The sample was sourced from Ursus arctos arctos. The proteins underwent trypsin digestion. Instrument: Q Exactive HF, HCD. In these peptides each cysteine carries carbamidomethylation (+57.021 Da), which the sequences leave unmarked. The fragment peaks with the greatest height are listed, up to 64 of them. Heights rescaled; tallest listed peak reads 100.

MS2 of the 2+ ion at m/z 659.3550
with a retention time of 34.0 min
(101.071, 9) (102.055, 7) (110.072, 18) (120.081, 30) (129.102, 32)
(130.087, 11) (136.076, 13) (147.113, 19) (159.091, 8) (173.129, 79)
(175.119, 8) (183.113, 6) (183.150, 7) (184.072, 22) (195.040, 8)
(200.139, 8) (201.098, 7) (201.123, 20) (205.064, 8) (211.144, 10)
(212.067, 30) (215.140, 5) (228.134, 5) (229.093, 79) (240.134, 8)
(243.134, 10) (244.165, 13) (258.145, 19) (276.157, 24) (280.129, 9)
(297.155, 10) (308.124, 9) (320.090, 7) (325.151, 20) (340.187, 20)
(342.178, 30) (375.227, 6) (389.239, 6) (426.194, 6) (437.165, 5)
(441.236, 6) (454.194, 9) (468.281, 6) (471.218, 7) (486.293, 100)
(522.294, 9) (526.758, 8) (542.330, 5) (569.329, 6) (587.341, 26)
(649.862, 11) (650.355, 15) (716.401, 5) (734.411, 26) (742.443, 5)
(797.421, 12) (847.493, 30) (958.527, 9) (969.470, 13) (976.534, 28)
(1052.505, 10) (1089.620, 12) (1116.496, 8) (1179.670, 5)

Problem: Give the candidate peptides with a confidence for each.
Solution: NNLELFTPLEK [secure, 99%]

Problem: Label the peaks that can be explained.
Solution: y1 at 147.113; y2 at 276.157; y3 at 389.239; y4 at 486.293; y5 at 587.341; y6 at 734.411; y7 at 847.493; y8 at 976.534; y9 at 1089.620; b2 at 229.093; b3 at 342.178; b4 at 471.218; y1-H2O at 129.102; y1-NH3 at 130.087; y2-H2O at 258.145; y4-H2O at 468.281; y5-H2O at 569.329; y6-H2O at 716.401; y8-H2O at 958.527; b2-NH3 at 212.067; b3-NH3 at 325.151; b4-NH3 at 454.194; a2 at 201.098; p-H2O 2+ at 650.355; PL-CO internal at 183.150; NL-CO internal at 200.139; PL internal at 211.144; LE-CO internal at 215.140; NL internal at 228.134; LE internal at 243.134; PLE internal at 340.187; TPLE internal at 441.236; imm. E at 102.055; imm. F at 120.081

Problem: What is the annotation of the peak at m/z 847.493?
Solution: The annotation at m/z 847.493 is y7, which stands for the last 7 residues (LFTPLEK), charge 1+.